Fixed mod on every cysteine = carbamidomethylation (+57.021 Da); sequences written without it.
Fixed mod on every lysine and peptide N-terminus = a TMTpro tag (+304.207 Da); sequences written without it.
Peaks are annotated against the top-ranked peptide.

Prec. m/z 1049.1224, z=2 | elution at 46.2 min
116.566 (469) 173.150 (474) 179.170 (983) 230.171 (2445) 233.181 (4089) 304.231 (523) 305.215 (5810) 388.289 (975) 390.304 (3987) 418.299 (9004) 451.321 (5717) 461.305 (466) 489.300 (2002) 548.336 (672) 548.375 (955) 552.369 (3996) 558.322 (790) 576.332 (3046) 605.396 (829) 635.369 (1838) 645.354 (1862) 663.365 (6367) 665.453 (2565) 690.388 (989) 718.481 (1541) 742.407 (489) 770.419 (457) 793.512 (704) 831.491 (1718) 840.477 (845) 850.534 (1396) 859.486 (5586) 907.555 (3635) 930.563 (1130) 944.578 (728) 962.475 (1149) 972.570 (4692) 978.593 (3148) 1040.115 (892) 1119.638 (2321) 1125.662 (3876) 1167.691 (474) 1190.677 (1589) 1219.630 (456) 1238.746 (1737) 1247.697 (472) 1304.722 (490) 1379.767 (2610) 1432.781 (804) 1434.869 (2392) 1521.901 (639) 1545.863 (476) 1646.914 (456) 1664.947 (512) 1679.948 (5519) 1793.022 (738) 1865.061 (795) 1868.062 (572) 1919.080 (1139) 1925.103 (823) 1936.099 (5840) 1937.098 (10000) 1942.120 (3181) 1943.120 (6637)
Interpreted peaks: y1 451.321, y2 548.375, y3 605.396, y4 718.481, y6 930.563, y12 1679.948, y12^2 840.477, b1 418.299, b7 1167.691, b9 1379.767, b9^2 690.388, b12 1646.914, a1 390.304, precursor-H2O^2 1040.115, cleaved tag 305.215
Best candidate: LPSYFVRPDLGPK
How sure: 99%
Could also be: none in contention
Modifications: only the fixed ones; Chemical formula: C87[13C]14H159N19[15N]4O24; Calculated mass: 2096.2279 Da; Error: +1.1 ppm; Intensity explained: 28%; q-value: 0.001; Protein: Lysine-specific demethylase 3B (KDM3B, Q7LBC6); Protein positions: 1527-1539; Precursor neutral mass: 2096.230 Da; Residues the ladder does not order: P2-R7, P8-D9

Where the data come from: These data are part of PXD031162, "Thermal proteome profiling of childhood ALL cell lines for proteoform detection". Species of origin: Homo sapiens. The proteins underwent trypsin digestion. Run on Q Exactive HF, fragmented with HCD.